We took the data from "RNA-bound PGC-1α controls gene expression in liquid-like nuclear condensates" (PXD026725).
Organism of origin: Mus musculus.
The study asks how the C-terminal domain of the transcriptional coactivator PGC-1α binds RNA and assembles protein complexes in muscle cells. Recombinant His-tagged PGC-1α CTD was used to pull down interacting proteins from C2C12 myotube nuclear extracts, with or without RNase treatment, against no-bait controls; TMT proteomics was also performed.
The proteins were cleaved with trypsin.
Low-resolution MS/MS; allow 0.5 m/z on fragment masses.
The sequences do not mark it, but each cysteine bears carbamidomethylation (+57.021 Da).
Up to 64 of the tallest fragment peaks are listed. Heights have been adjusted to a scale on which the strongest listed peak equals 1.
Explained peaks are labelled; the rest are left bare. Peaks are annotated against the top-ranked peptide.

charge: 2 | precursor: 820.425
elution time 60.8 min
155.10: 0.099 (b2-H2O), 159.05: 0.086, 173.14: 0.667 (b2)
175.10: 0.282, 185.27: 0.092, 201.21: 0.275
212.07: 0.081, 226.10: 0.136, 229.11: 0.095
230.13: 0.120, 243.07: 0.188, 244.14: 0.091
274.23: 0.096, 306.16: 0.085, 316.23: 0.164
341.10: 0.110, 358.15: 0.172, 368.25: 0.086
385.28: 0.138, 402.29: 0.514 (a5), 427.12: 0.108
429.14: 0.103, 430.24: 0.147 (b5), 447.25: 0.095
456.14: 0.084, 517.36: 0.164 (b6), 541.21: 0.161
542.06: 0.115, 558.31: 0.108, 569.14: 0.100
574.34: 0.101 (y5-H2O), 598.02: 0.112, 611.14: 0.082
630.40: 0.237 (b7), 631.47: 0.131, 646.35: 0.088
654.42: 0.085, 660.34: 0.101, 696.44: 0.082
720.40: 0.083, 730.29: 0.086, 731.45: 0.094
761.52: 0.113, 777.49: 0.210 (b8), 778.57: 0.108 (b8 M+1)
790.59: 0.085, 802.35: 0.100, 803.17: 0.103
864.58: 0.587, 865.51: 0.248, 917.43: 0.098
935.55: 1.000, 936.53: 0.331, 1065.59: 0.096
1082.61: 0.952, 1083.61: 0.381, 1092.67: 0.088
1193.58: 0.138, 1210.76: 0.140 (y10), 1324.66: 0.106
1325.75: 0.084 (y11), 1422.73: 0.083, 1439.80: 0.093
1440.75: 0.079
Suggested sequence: ATAADSLFDRQGFLK
Certainty: secure, 99%
Matched intensity: 22%
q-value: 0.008
Protein: DENN domain-containing protein 4C (Dennd4c, A6H8H2)
Protein's organism: Mus musculus
Observed mass: 1638.835 Da